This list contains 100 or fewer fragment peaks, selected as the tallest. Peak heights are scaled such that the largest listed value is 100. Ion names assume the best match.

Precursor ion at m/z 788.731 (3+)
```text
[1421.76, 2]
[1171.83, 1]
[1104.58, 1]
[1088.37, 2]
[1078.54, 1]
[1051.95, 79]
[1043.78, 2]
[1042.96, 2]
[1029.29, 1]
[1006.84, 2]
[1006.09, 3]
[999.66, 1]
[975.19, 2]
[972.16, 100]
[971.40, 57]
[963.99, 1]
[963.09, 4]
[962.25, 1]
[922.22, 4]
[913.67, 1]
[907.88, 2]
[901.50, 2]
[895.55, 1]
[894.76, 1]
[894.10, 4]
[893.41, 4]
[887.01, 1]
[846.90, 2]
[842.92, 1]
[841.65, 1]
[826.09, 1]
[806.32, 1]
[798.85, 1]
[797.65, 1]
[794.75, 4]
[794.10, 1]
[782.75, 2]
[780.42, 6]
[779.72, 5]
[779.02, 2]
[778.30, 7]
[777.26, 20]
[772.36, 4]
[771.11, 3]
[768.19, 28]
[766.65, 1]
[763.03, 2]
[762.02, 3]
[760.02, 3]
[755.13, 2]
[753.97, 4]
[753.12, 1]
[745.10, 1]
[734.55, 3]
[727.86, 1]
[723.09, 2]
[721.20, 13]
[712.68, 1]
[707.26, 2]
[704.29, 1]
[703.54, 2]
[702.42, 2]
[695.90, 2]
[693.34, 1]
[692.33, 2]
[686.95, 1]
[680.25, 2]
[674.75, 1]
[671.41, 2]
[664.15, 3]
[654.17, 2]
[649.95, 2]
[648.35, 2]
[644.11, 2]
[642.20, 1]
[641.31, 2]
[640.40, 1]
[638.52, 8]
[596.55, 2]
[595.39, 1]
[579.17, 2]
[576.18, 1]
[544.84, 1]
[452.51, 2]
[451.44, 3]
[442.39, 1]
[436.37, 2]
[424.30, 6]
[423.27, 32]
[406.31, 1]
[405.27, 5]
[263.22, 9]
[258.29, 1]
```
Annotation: y2 263.22, y3-H2O 405.27, y3-H2O M+1 406.31, y3 423.27, y3 M+1 424.30, b9^2 664.15, b10^2 721.20, y7 777.26, y7 M+1 778.30, y14-H2O^2 780.42, b11^2 794.75, b13^2 893.41, b14^2 922.22, b15^2 971.40, b16^2 1051.95
Likeliest peptide: (tmtpro)-HVVFTAETHNFPTGVC(cam)PF - very high
Modifications: a TMTpro tag on the N-terminus and carbamidomethylation on C16; Formula: C103[13C]7H159N25[15N]2O29S; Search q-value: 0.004; From protein: Phosphoribosylformylglycinamidine synthase (PFAS, O15067); Residues: 303-320; Taxon: Homo sapiens; Observed mass: 2363.171 Da; Peptide ends: one end was not made by the enzyme

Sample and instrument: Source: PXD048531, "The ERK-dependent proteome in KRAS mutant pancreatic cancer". The sample was taken from Homo sapiens. Sample details: material: cultured cells; health: pancreatic ductal adenocarcinoma (KRAS mutant); extract: total peptides (global proteome); multiplexed conditions: SCH772984 1 uM vs vehicle (DMSO), 1 h and 24 h; fraction: 8. The proteins underwent trypsin digestion. Note that the data were acquired on Orbitrap Fusion Lumos with CID fragmentation. MS2 resolution: low (0.5 m/z tolerance).